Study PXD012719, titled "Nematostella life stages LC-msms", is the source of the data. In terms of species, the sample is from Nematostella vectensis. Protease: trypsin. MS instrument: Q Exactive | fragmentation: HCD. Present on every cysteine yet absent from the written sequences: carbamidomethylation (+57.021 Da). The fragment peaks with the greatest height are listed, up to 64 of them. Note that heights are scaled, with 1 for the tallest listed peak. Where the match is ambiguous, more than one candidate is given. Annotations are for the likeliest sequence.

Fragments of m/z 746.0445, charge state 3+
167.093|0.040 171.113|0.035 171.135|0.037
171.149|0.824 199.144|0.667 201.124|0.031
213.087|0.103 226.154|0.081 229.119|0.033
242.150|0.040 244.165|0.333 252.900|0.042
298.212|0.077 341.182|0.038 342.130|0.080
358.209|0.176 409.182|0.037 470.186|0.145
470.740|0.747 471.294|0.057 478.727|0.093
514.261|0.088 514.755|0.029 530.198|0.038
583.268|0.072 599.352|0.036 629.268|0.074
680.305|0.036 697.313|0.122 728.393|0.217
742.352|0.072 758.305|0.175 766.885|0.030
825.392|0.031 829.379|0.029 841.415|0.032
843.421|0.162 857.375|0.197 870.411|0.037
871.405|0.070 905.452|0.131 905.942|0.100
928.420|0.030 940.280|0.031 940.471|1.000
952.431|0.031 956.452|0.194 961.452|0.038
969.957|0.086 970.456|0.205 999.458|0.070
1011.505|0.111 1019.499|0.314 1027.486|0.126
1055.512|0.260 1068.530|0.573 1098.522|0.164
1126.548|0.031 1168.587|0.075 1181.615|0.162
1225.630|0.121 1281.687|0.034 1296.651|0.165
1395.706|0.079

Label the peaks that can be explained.
171.113 → int IG
171.149 → a2
199.144 → b2
201.124 → int VE-CO
213.087 → int PD
226.154 → y2-H2O
229.119 → int VE
242.150 → int QL
244.165 → y2
298.212 → b3
341.182 → y3-NH3
342.130 → int PDE
358.209 → y3
409.182 → int GHDV
470.186 → int PDEQ
470.740 → y8²⁺
471.294 → y4
478.727 → b9²⁺
583.268 → int PDEQL
599.352 → y5
697.313 → int PDEQLN
728.393 → y6
766.885 → y14²⁺
841.415 → b8
843.421 → y7
905.452 → y17²⁺
940.471 → y8
956.452 → b9
961.452 → y18-NH3²⁺
969.957 → y18²⁺
1011.505 → y9
1019.499 → y19²⁺
1055.512 → b10
1068.530 → y10
1168.587 → b11
1181.615 → y11
1225.630 → b12
1296.651 → b13
1395.706 → y13

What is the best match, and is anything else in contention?
VVVEGYGHDVIGAPDEQLNPK (99%)

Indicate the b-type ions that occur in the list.
b2, b3, b8, b9, b10, b11, b12 and b13.